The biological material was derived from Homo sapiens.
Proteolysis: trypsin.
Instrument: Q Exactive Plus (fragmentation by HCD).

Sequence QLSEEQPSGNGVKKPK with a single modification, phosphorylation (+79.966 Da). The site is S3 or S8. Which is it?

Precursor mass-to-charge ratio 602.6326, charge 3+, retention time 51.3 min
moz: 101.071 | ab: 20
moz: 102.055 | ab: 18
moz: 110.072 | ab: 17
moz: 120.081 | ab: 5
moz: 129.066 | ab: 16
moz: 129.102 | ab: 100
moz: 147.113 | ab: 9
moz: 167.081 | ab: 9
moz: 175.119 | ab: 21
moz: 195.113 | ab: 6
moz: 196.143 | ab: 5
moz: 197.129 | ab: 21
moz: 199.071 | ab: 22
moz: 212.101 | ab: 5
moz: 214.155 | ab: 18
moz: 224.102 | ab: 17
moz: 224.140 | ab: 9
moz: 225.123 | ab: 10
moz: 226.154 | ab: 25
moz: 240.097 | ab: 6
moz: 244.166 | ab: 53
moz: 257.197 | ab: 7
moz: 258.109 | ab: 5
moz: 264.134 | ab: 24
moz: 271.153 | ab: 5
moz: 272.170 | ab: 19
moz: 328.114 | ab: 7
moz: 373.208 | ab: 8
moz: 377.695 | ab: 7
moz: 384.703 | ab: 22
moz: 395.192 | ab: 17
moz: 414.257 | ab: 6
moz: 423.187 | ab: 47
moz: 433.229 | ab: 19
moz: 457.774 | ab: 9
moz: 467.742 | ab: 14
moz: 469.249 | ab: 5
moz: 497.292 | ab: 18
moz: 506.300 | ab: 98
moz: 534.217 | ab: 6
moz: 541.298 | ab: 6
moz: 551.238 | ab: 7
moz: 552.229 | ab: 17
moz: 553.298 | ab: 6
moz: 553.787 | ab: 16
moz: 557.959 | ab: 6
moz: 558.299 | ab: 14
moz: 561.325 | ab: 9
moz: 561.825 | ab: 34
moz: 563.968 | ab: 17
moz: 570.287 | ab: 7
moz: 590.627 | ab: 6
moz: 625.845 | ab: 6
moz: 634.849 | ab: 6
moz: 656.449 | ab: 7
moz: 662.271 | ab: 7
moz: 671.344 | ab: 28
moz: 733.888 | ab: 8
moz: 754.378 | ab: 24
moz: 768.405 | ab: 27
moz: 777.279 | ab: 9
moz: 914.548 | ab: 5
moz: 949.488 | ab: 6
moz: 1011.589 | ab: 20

The residue carrying it is S3: QLS[Phospho]EEQPSGNGVKKPK. A modification at S3 accounts for y9 2+ at 457.774, y10 2+ at 506.300 and y10 at 1011.589, whereas one at S8 does not.

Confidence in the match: firm
Interpreted peaks: y1-H2O at 129.102 | y10 2+ at 506.300 | y2 at 244.166 | y11-NH3 2+ at 561.825 | y2-H2O at 226.154 | a1 at 101.071 | y10 at 1011.589 | y10-H2O 2+ at 497.292 | a2 at 214.155 | imm E at 102.055 | b2-NH3 at 225.123 | b6-H2O at 777.279 | y1 at 147.113 | y11-H2O 2+ at 561.325 | b2-H2O at 224.140 | y9 2+ at 457.774 | y14-H3PO4 2+ at 733.888 | y6 at 656.449 | y12 2+ at 634.849 | y12-H2O 2+ at 625.845 | y8 2+ at 414.257 | y9 at 914.548